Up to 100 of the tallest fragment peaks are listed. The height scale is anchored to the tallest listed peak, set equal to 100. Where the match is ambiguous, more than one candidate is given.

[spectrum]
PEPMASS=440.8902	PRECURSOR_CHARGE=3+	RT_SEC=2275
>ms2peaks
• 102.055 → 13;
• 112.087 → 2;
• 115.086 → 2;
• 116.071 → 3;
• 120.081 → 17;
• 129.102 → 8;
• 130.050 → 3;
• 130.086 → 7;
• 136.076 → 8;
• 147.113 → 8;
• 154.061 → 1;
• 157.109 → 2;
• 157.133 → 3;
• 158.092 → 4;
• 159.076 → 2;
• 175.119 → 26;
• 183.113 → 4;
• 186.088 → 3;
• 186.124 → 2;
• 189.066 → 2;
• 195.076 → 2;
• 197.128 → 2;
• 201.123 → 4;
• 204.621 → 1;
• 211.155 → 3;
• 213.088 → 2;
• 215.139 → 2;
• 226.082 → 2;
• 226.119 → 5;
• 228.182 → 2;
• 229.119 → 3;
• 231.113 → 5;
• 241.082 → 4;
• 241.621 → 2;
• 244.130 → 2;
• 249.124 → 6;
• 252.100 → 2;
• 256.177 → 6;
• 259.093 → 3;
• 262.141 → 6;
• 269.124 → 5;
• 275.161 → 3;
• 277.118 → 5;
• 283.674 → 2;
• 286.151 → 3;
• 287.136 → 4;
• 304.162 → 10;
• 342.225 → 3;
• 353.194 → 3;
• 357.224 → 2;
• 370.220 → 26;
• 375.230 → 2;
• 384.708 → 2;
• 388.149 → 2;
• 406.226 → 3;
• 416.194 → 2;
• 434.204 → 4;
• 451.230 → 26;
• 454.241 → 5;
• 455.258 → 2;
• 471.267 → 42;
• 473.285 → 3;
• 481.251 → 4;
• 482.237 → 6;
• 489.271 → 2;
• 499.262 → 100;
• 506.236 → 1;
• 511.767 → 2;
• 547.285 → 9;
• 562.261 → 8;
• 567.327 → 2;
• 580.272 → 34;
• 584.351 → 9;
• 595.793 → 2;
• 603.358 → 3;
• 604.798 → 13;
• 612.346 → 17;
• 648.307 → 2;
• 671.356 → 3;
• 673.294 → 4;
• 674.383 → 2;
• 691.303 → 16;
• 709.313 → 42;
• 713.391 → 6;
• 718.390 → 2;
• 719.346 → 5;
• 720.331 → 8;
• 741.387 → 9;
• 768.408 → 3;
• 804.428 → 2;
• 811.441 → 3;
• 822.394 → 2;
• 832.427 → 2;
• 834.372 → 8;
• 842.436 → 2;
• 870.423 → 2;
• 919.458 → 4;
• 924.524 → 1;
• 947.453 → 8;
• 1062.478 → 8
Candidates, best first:
* RVNELEEFER (confidence 0.99)
Elemental formula: C56H89N17O20 | Calculated monoisotopic mass: 1319.6470 Da | Error: +1.4 ppm | Bonds covered: 8 of 9 | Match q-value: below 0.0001 | From protein: Inactive ATP-dependent zinc metalloprotease FTSHI 4 (KIW84_051984, A0A9D4WMH4) | Taxon: Pisum sativum
What each peak is:
b4 499.262
a4 471.267
y5 709.313
y4 580.272
y3 451.230
y1 175.119
b3 370.220
b5 612.346
b2-NH3 2+ 120.081
y5-H2O 691.303
imm E 102.055
y2 304.162
a5 584.351
b6 741.387
y4-H2O 562.261
b4-NH3 482.237
b2 256.177
a6 713.391
internal-EF-CO 249.124
internal-EF 277.118
y3 2+ 226.119
y3-NH3 434.204
y2-NH3 287.136
y1-NH3 158.092
b4-H2O 481.251
internal-EE-H2O 241.082
b3-NH3 353.194
y2-H2O 286.151
internal-EE 259.093
a3 342.225
y6 822.394
imm R-NH3 112.087
a2 228.182
y1-H2O 157.109
b4-NH3 2+ 241.621

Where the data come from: The sample material stems from Lathyrus oleraceus. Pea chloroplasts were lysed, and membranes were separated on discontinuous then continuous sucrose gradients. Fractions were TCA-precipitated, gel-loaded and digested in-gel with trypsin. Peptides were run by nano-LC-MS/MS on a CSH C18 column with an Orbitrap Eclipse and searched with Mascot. Recorded for this sample: material: chloroplast membrane fraction; extract: sucrose gradient membrane fraction, in-gel tryptic digest. Cleaved with trypsin. Recorded on Orbitrap Eclipse.